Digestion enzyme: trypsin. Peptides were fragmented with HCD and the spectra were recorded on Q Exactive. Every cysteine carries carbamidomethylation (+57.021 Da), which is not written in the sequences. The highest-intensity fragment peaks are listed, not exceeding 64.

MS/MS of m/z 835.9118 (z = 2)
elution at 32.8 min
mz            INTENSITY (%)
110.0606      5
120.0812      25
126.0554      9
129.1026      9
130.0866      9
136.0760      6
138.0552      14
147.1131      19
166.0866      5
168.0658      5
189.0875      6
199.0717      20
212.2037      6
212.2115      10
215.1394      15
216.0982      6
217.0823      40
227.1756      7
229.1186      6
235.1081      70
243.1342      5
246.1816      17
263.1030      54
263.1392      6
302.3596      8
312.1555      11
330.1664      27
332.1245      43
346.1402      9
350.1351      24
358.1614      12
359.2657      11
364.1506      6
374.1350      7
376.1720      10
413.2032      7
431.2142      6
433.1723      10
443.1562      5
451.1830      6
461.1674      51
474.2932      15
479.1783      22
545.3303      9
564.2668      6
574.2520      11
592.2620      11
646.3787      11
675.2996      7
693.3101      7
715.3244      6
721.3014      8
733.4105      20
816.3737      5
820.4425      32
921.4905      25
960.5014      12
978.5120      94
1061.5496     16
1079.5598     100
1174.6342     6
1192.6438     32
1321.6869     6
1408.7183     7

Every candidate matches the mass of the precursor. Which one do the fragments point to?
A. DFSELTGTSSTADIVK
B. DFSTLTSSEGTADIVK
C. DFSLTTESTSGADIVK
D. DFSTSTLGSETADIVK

A fits best. Matched fragment ions of the b and y series: 19 for A, 12 for B, 10 for C and 11 for D.

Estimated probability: 0.99
Fragment annotation: [(147.1131, "y1"), (246.1816, "y2"), (359.2657, "y3"), (474.2932, "y4"), (545.3303, "y5"), (646.3787, "y6"), (733.4105, "y7"), (820.4425, "y8"), (921.4905, "y9"), (978.5120, "y10"), (1079.5598, "y11"), (1192.6438, "y12"), (1321.6869, "y13"), (1408.7183, "y14"), (263.1030, "b2"), (350.1351, "b3"), (479.1783, "b4"), (592.2620, "b5"), (693.3101, "b6"), (129.1026, "y1-H2O"), (130.0866, "y1-NH3"), (960.5014, "y10-H2O"), (1061.5496, "y11-H2O"), (1174.6342, "y12-H2O"), (332.1245, "b3-H2O"), (461.1674, "b4-H2O"), (574.2520, "b5-H2O"), (675.2996, "b6-H2O"), (235.1081, "a2"), (451.1830, "a4"), (564.2668, "a5"), (189.0875, "internal TS"), (199.0717, "internal SE-H2O"), (215.1394, "internal LT"), (217.0823, "internal SE"), (229.1186, "internal DI"), (243.1342, "internal EL"), (312.1555, "internal SEL-H2O"), (330.1664, "internal SEL"), (346.1402, "internal FSE-H2O"), (364.1506, "internal FSE"), (431.2142, "internal SELT"), (120.0812, "immonium F")]